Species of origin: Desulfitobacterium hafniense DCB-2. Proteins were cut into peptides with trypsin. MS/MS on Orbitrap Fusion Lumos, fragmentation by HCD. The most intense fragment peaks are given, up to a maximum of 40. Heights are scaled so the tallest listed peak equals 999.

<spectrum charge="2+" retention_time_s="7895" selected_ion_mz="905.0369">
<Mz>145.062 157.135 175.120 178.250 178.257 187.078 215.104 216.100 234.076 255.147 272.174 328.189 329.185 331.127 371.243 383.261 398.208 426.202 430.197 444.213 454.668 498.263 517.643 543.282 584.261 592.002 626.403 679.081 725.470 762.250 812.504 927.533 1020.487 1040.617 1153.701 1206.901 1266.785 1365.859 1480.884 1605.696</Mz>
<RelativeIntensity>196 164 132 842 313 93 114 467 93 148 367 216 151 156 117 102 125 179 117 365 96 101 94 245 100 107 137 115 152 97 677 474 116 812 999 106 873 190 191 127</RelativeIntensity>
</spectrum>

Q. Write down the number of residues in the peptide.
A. Residue count: 18.

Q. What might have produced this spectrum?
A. SGAIDVIIIDSVAALVPR (almost certain)

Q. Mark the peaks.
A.
145.062: b2
175.120: y1
215.104: internal DV
216.100: b3
255.147: y2-NH3
272.174: y2
328.189: internal IDV
329.185: b4
371.243: y3
426.202: b5-H2O
444.213: b5
543.282: b6
626.403: y6
725.470: y7
812.504: y8
927.533: y9
1040.617: y10
1153.701: y11
1266.785: y12
1365.859: y13
1480.884: y14